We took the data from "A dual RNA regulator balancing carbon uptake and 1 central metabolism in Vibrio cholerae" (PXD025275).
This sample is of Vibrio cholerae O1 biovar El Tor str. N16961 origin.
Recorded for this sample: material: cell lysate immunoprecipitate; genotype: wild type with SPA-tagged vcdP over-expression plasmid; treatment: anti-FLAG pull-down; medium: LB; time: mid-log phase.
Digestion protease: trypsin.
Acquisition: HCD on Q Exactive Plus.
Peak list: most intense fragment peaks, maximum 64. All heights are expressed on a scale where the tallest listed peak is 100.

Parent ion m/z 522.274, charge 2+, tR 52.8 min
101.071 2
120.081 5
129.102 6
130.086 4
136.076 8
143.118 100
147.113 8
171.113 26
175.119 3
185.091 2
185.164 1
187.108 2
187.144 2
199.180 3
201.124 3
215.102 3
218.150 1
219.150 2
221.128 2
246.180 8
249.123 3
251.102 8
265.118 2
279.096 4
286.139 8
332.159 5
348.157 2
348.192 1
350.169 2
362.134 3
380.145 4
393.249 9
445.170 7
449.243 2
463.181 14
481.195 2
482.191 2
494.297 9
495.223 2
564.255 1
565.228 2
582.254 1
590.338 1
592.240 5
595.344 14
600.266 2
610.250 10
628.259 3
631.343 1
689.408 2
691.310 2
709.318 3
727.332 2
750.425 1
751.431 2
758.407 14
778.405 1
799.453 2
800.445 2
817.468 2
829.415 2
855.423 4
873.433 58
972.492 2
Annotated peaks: 147.113 -> y1 +K; 246.180 -> y2 +V; 393.249 -> y3 +F; 494.297 -> y4 +T; 595.344 -> y5 +T; 758.407 -> y6 +Y; 873.433 -> y7 +D; 171.113 -> b2 +AV; 286.139 -> b3 +D; 129.102 -> y1-H2O; 130.086 -> y1-NH3; 855.423 -> y7-H2O; 143.118 -> a2; 187.108 -> internal-VD-CO; 215.102 -> internal-VD; 221.128 -> internal-TF-CO; 249.123 -> internal-TF; 251.102 -> internal-DY-CO; 265.118 -> internal-YT; 279.096 -> internal-DY; 332.159 -> internal-TTF-H2O; 348.192 -> internal-TFV; 350.169 -> internal-TTF; 362.134 -> internal-DYT-H2O; 380.145 -> internal-DYT; 481.195 -> internal-DYTT; 120.081 -> Imm-F; 136.076 -> Imm-Y
Assignment: AVDYTTFVK (confidence 99%)
Elemental formula: C49H74N10O15
Theoretical neutral mass: 1042.5335 Da
Bond coverage: 7 of 8
Organism: Vibrio cholerae
Neutral mass: 1042.533 Da